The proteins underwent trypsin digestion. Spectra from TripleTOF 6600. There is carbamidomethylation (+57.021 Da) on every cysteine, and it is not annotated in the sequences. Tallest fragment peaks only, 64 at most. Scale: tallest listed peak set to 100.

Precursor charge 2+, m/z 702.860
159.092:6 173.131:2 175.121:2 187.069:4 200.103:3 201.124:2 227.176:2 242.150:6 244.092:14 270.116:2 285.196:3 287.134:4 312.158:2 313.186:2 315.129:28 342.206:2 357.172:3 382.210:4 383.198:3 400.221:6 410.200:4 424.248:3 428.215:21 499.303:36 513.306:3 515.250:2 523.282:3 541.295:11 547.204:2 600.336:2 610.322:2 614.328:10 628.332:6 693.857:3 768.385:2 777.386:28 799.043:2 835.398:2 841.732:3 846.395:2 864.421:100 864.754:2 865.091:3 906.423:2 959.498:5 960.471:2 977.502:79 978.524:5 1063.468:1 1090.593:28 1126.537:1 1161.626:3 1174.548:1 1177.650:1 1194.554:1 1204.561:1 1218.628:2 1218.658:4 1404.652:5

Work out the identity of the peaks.
175.121 y1, 187.069 b2, 200.103 int. AGA, 201.124 int. LS, 227.176 int. LL, 242.150 int. GAL, 244.092 b3, 287.134 a4, 313.186 int. AGAL, 315.129 b4, 400.221 a5, 410.200 b5-H2O, 428.215 b5, 499.303 y4, 513.306 a6, 523.282 b6-H2O, 541.295 b6, 600.336 a7, 610.322 b7-H2O, 614.328 y5, 628.332 b7, 693.857 parent-H2O++, 777.386 y6, 846.395 y7-H2O, 864.421 y7, 906.423 b9, 959.498 y8-H2O, 960.471 y8-NH3, 977.502 y8, 1090.593 y9, 1161.626 y10, 1218.658 y11

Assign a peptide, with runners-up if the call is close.
  DAGALLSYDPNLR, probability 0.99

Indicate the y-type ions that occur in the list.
y1, y4, y5, y6, y7, y8, y9, y10 and y11.

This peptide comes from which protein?
fructokinase (CEY00_Acc02141, A0A2R6RY29), residues 166 to 178 (not unique: other genes encoding it, 1).

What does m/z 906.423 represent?
m/z 906.423 represents b9, namely the first 9 residues (DAGALLSYD), charge 1+.